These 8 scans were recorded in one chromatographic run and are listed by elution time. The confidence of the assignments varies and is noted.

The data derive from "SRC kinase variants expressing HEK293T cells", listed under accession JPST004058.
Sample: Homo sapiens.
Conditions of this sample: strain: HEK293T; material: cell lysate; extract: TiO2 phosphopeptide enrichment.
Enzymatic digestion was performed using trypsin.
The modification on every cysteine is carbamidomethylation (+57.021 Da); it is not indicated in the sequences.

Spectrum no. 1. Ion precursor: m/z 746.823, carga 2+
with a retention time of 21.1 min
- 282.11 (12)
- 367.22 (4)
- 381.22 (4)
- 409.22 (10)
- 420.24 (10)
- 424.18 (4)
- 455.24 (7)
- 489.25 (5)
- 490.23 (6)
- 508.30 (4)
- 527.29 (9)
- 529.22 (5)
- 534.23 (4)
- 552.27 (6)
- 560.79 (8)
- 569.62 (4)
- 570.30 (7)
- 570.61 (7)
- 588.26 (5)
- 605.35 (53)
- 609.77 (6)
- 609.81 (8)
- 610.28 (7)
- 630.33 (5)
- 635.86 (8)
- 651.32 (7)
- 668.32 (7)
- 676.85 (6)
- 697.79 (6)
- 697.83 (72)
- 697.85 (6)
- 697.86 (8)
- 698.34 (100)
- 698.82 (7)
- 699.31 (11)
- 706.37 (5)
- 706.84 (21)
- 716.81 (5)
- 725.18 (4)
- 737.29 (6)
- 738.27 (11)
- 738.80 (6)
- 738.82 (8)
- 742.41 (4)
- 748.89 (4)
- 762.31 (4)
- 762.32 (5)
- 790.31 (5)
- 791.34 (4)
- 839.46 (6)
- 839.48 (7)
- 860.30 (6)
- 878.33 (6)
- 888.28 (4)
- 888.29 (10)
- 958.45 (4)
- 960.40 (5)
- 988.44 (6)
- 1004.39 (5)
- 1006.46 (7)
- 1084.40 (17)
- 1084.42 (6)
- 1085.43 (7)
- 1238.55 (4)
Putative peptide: [-17.0265]-QYPDS[+79.9663]PHPVPHR (confidence 0.98)
Fragment matches: {"698.34": "precursor-H3PO4++ isotope", "697.83": "precursor-H3PO4++", "605.35": "y(5)", "409.22": "y(3)", "420.24": "y(7)++", "888.29": "b(7)", "560.79": "y(10)-H3PO4++", "1085.43": "b(9) isotope", "1006.46": "y(8)", "609.77": "y(10)++", "839.46": "y(7)", "860.30": "a(7)", "988.44": "y(8)-H2O", "1084.42": "b(9)", "790.31": "b(7)-H3PO4", "508.30": "y(4)", "742.41": "y(6)"}

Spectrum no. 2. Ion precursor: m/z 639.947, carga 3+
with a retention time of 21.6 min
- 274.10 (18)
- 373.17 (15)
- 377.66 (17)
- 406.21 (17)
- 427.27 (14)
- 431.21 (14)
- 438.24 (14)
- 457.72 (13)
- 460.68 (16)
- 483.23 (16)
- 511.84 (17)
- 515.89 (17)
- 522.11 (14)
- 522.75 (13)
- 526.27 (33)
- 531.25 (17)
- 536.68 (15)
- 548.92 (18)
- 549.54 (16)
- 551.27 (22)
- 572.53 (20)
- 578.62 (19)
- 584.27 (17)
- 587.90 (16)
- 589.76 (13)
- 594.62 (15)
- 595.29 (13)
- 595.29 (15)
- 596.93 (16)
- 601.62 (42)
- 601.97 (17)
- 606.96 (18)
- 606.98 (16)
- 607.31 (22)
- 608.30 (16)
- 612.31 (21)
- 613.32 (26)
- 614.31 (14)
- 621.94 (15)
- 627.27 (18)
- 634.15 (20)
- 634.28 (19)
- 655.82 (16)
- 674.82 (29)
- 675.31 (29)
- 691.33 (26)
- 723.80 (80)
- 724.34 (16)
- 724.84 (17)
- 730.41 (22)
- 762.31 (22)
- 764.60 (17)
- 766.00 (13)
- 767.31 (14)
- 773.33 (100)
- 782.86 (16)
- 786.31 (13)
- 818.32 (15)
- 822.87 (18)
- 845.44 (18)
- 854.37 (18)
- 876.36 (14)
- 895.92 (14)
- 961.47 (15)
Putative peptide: ESGVVAVS[+79.9663]PEKSES[+79.9663]PQK (confidence 0.55); ESGVVAVSPEKS[+79.9663]ES[+79.9663]PQK (confidence 0.20); ESGVVAVS[+79.9663]PEKS[+79.9663]ESPQK (confidence 0.15)
These differ only in where the modification sits.
Fragment matches (top candidate): {"773.33": "y(13)++", "723.80": "y(12)++", "274.10": "b(3)", "822.87": "y(14)++", "724.84": "y(13)-H3PO4++ isotope", "724.34": "y(13)-H3PO4++", "596.93": "y(16)+++", "589.76": "y(10)-H3PO4++"}

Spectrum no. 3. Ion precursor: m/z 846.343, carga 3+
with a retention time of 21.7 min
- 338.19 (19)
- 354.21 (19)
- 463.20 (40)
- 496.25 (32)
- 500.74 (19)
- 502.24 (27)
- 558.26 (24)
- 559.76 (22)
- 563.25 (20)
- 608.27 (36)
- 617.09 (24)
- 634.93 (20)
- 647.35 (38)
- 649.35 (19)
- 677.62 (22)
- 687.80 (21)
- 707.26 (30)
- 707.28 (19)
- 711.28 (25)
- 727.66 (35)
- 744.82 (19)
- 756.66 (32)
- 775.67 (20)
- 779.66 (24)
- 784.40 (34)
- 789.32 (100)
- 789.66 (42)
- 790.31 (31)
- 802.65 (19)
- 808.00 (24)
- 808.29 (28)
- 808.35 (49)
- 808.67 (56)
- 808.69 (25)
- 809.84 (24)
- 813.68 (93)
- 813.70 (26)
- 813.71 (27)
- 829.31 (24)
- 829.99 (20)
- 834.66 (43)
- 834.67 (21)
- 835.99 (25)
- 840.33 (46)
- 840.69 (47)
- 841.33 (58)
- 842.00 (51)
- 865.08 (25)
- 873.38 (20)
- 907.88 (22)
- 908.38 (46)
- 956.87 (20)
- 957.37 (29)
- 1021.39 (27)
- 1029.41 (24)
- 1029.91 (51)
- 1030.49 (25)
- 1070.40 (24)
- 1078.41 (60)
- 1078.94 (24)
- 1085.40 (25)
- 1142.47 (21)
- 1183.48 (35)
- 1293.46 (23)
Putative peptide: NGPLNES[+79.9663]QEDEEDSEHGTSLNR (confidence 0.95)
Fragment matches: {"789.32": "y(20)+++", "813.68": "precursor-H3PO4+++", "1078.41": "y(18)++", "840.33": "precursor-H2O+++", "908.38": "y(16)-H3PO4++ isotope", "647.35": "y(6)", "608.27": "b(6)-NH3", "1183.48": "y(20)++", "784.40": "y(7)", "496.25": "b(5)", "957.37": "y(16)++ isotope", "1021.39": "y(17)++", "558.26": "y(10)++", "1293.46": "b(11)", "907.88": "y(16)-H3PO4++", "956.87": "y(16)++", "873.38": "y(15)++", "500.74": "y(9)++", "744.82": "y(13)++"}

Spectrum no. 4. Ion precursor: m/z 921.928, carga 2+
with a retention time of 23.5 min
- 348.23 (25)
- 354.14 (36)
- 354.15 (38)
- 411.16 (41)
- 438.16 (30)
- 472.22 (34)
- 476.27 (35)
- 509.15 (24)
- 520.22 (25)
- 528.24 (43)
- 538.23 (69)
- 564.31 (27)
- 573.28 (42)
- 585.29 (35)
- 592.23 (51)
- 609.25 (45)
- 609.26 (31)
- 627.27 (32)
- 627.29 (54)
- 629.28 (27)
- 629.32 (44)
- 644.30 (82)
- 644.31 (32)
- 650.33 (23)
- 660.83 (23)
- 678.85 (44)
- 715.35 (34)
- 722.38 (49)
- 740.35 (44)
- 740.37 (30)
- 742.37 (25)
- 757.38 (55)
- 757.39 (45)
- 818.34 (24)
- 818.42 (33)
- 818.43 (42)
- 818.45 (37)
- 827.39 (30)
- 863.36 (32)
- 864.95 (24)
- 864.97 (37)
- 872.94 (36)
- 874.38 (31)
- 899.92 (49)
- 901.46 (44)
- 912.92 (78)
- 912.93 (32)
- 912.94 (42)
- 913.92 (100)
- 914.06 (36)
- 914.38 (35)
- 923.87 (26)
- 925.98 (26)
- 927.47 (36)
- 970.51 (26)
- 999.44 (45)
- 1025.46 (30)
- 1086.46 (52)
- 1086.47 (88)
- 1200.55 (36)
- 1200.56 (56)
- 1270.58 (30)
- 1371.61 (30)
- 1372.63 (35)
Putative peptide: QNQTTAIST[+79.9663]PASSEISK (confidence 0.98)
Fragment matches: {"1086.47": "y(10)", "644.30": "b(6)", "912.92": "precursor-H2O++", "757.38": "b(7)", "627.29": "y(12)-NH3++", "999.44": "y(9)", "740.35": "b(7)-NH3", "901.46": "y(9)-H3PO4", "818.43": "y(8)", "872.94": "precursor-H3PO4++", "354.14": "b(3)-NH3", "927.47": "b(9)-H3PO4", "476.27": "y(4)", "472.22": "b(4)", "627.27": "b(6)-NH3", "827.39": "b(8)-NH3", "1270.58": "y(12)", "1371.61": "y(13)", "650.33": "y(6)"}

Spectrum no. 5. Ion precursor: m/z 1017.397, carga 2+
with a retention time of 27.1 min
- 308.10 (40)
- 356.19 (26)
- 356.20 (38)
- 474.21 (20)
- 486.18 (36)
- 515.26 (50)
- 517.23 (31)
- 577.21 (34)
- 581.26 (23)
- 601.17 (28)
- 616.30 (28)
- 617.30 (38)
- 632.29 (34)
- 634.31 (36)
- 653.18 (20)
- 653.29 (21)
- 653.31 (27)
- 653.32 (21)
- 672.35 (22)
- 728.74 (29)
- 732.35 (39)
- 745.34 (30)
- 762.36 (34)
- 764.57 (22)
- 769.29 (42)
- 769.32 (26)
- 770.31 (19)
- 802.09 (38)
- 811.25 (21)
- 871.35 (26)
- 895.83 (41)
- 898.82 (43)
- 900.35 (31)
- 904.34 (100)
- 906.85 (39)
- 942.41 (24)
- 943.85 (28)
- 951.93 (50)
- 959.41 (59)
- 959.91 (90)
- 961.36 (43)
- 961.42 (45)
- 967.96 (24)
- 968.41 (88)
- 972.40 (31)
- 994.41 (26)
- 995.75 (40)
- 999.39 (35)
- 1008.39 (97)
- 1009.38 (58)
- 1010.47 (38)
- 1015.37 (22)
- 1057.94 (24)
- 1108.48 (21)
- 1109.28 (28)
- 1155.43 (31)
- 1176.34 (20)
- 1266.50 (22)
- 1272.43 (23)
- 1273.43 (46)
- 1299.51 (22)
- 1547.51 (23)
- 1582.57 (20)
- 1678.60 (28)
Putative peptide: LNQVCFDDDGTSS[+79.9663]PQDR (confidence 0.75); LNQVCFDDDGTS[+79.9663]SPQDR (confidence 0.10)
These differ only in where the modification sits.
Fragment matches (top candidate): {"1008.39": "precursor-H2O++", "968.41": "precursor-H3PO4++", "515.26": "y(4)", "769.29": "y(6)", "762.36": "b(6)", "745.34": "b(6)-NH3", "1678.60": "y(14)", "356.19": "b(3)", "1272.43": "y(11)"}

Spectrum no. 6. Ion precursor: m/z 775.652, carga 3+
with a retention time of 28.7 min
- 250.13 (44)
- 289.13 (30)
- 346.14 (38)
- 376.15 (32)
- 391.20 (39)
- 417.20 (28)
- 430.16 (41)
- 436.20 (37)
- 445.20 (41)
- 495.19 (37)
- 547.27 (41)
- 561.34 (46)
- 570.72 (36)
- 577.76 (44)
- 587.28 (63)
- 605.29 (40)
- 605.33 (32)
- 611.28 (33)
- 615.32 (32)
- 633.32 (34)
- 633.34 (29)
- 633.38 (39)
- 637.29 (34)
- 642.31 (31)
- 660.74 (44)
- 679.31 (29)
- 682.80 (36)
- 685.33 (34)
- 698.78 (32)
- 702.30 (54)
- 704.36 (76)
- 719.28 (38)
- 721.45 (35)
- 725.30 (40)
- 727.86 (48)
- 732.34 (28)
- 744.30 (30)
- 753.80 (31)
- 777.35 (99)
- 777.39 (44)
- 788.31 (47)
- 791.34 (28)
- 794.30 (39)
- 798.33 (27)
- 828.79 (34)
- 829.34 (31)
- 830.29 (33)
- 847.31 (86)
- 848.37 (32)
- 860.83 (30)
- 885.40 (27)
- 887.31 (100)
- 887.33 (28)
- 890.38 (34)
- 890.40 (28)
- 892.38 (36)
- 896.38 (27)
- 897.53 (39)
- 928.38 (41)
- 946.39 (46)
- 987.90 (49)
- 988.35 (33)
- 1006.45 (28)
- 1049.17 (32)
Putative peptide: ADFTVVAGDEGSSTTGGSS[+79.9663]EENK (confidence 0.50); ADFTVVAGDEGSSTTGGS[+79.9663]SEENK (confidence 0.35)
These differ only in where the modification sits.
Fragment matches (top candidate): {"887.31": "y(8)", "704.36": "b(7)", "987.90": "y(20)-NH3++", "660.74": "y(13)++", "633.32": "b(6)", "890.38": "y(9)-H3PO4", "830.29": "y(7)", "988.35": "y(9)", "615.32": "b(6)-H2O", "887.33": "y(18)-H2O++"}

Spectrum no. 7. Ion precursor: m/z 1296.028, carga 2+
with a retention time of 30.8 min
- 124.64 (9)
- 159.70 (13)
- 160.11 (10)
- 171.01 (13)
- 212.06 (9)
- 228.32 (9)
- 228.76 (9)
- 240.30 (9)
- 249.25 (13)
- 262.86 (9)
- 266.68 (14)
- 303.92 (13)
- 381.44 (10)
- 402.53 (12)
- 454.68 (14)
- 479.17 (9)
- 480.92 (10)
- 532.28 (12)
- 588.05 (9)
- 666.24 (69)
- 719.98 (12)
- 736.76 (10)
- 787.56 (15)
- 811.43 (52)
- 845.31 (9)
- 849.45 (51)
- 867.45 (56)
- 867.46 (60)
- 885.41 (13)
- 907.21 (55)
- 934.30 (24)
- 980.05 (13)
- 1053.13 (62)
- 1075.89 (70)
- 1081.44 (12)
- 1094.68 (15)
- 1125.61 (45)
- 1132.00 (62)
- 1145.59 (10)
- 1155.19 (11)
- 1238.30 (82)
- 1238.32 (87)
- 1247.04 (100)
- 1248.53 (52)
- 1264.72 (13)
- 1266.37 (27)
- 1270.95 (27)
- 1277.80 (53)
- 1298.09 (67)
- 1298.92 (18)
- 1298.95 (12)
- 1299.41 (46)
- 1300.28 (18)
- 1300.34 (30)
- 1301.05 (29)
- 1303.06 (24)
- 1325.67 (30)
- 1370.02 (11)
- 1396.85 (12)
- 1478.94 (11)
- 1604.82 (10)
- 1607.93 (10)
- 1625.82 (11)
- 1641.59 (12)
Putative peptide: YSQGDDDGSSSS[+79.9663]GGSSVAGSQSTLFK (confidence 0.15); YSQGDDDGSSS[+79.9663]SGGSSVAGSQSTLFK (confidence 0.10); YSQGDDDGSS[+79.9663]SSGGSSVAGSQSTLFK (confidence 0.10); YSQGDDDGS[+79.9663]SSSGGSSVAGSQSTLFK (confidence 0.05); anything else (confidence 0.60)
These differ only in where the modification sits.
Fragment matches (top candidate): {"1247.04": "precursor-H3PO4++", "666.24": "b(6)", "867.46": "y(8)", "849.45": "y(8)-H2O", "1325.67": "y(14)", "1266.37": "b(12)"}

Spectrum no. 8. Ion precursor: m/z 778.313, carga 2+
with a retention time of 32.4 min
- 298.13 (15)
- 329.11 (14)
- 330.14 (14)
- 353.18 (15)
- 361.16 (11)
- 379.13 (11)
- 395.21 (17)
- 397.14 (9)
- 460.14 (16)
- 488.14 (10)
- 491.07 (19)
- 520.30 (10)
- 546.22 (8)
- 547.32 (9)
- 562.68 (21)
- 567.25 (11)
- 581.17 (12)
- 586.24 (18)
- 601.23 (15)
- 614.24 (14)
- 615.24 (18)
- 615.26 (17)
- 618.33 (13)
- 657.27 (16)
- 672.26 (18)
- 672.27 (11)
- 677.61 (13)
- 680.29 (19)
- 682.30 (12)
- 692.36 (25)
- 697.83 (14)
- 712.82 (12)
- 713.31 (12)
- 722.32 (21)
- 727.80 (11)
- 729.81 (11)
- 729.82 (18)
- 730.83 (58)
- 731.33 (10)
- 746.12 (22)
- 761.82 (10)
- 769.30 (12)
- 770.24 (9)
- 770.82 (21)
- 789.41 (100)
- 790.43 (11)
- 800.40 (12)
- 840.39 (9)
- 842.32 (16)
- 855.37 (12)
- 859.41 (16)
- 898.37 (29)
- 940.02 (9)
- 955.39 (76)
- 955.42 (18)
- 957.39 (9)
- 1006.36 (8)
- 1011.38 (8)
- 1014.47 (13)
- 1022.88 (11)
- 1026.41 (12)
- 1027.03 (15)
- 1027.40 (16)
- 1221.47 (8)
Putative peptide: [-17.0265]-QESCLGNS[+79.9663]PPFEK (confidence 0.90)
Fragment matches: {"955.39": "y(8)", "898.37": "y(7)", "601.23": "b(5)", "769.30": "precursor-H2O++", "800.40": "y(7)-H3PO4", "488.14": "b(4)"}